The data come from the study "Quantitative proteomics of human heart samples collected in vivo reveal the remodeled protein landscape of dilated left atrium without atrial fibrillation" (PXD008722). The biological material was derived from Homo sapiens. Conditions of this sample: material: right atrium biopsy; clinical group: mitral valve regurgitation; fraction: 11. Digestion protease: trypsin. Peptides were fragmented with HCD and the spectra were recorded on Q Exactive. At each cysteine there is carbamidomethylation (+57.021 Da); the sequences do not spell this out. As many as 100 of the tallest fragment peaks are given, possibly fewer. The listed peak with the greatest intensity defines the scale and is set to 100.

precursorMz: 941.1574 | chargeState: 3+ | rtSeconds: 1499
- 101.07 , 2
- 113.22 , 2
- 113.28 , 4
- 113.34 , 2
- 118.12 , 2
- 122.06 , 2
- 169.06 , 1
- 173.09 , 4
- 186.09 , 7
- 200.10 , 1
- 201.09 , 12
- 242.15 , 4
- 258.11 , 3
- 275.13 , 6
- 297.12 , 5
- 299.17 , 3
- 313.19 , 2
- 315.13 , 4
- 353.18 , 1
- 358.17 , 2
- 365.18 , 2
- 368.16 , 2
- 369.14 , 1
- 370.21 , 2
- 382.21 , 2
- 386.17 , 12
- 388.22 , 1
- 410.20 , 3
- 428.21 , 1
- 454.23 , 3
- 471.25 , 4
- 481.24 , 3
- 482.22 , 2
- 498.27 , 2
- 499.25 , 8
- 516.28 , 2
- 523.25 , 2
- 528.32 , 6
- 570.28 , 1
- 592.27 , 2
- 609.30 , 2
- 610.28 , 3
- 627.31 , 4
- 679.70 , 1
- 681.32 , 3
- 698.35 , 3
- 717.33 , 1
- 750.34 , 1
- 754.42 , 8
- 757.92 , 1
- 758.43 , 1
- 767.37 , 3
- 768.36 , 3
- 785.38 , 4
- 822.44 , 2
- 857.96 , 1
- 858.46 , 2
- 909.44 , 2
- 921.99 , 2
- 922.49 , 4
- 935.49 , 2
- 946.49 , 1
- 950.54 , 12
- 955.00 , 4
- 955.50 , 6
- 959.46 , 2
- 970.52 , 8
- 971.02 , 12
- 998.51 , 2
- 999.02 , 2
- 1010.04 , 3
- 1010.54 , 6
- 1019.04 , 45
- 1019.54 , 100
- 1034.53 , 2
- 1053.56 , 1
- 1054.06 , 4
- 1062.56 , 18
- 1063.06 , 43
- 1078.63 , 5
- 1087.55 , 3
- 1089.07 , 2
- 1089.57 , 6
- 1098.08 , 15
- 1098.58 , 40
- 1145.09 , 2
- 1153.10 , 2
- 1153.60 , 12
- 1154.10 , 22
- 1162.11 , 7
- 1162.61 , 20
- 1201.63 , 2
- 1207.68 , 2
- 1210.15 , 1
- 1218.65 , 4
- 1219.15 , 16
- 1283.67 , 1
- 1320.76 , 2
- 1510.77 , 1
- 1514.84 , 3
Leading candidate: AEGQLQASPPGAAEGHLEKPVPEPQRK (confidence 99%)
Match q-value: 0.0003; Protein match: Isoform 2 of NADH dehydrogenase [ubiquinone] flavoprotein 3, mitochondrial (NDUFV3, P56181-2); Location: 318-344; Measured neutral mass: 2820.450 Da
Peak assignments:
528.32: y4
754.42: y6
950.54: y8
1078.63: y9
1207.68: y10
1320.76: y11
1514.84: y13
757.92: y13^2
822.44: y14^2
857.96: y15^2
921.99: y17^2
970.52: y18^2
1019.04: y19^2
1062.56: y20^2
1098.08: y21^2
1162.11: y22^2
1218.65: y23^2
201.09: b2
258.11: b3
386.17: b4
499.25: b5
627.31: b6
698.35: b7
785.38: b8
1034.53: b21^2
1010.04: y19-H2O^2
1010.54: y19-NH3^2
1053.56: y20-H2O^2
1054.06: y20-NH3^2
1089.07: y21-H2O^2
1089.57: y21-NH3^2
1153.10: y22-H2O^2
1153.60: y22-NH3^2
1210.15: y23-NH3^2
368.16: b4-H2O
369.14: b4-NH3
481.24: b5-H2O
482.22: b5-NH3
609.30: b6-H2O
610.28: b6-NH3
681.32: b7-NH3
767.37: b8-H2O
173.09: a2
358.17: a4
471.25: a5
186.09: int GQ
200.10: int QA
242.15: int QL
297.12: int EGQ-H2O
299.17: int GQL
313.19: int LQA
315.13: int EGQ
353.18: int ASPP
370.21: int QLQ
428.21: int EGQL
523.25: int PPGAAE
101.07: immonium Q
758.43: y13^2 iso1
858.46: y15^2 iso1
922.49: y17^2 iso1
971.02: y18^2 iso1
1019.54: y19^2 iso1
1063.06: y20^2 iso1
1154.10: y22-NH3^2 iso1